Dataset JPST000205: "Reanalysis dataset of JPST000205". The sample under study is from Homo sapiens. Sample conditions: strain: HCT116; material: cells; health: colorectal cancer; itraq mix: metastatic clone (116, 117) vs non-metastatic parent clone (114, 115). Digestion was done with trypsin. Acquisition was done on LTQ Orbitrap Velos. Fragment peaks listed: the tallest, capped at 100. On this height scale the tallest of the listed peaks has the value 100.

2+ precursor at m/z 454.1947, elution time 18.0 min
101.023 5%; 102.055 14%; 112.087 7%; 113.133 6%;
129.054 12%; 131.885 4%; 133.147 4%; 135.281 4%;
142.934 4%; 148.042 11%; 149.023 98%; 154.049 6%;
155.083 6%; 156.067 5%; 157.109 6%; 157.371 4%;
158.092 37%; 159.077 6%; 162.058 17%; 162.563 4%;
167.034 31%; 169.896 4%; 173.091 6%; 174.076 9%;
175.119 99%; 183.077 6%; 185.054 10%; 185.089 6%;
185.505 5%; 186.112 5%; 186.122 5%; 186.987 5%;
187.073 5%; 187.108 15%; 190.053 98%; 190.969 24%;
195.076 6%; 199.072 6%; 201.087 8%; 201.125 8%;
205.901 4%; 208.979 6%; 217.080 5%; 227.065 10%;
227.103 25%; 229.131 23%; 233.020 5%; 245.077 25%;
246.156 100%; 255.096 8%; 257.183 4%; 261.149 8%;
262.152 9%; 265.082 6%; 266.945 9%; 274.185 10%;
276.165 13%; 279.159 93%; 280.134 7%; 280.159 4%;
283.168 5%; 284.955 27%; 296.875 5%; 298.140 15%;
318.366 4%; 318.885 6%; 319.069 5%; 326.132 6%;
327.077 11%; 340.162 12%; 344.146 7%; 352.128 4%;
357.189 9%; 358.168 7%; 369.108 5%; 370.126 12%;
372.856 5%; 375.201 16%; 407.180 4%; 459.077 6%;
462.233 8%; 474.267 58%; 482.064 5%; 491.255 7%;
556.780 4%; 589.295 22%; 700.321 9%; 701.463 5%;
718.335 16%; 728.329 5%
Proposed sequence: (+42.01)-M(+15.99)EDVEAR [almost certain]
Modifications: acetylation on the N-terminus and oxidation on M1; Calculated monoisotopic mass: 906.3753 Da; Bond coverage: 6 of 6; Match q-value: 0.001; Source protein: Condensin-2 complex subunit H2 (NCAPH2, Q6IBW4); Protein positions: 1-7; Measured neutral mass: 906.375 Da; Order taken from the database: none
Identified fragments:
175.119  y1 +R
246.156  y2 +A
375.201  y3 +E
474.267  y4 +V
589.295  y5 +D
718.335  y6 +E
190.053  b1 +(+42.01)-M(+15.99)
157.109  y1-H2O
158.092  y1-NH3
229.131  y2-NH3
357.189  y3-H2O
358.168  y3-NH3
700.321  y6-H2O
255.096  b2-CH4SO
370.126  b3-CH4SO
162.058  a1
326.132  EDV-H2O internal
344.146  EDV internal
102.055  immonium E
112.087  immonium R-NH3